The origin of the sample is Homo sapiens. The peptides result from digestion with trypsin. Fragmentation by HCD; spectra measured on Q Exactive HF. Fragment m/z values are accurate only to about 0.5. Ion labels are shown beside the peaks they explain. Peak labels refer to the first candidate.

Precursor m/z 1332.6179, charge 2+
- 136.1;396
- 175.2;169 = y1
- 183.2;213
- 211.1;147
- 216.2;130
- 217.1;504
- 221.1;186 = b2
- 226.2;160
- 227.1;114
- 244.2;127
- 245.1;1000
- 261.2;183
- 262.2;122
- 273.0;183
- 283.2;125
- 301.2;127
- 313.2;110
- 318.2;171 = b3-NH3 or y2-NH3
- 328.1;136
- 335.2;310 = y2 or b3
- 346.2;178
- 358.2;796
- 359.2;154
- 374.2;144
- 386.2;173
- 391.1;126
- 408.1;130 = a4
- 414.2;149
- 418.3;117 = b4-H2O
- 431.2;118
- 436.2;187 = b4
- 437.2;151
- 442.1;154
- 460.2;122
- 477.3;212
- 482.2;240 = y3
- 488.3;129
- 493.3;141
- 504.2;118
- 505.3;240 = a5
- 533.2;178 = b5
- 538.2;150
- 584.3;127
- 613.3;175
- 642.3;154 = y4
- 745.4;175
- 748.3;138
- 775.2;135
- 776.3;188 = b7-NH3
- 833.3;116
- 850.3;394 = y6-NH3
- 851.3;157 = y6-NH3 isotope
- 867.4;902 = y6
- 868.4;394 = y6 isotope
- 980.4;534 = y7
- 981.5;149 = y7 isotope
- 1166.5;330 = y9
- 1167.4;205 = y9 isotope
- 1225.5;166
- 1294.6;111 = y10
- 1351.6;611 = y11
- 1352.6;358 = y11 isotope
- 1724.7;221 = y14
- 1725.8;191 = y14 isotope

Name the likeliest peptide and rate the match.
YGNTPFLFPLYGQGELPQC[Carbamidomethyl]FC[Carbamidomethyl]R 99%

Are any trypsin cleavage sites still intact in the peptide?
Missed sites: 0.

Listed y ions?
y1, y3, y4, y6, y7, y9, y10, y11 and y14.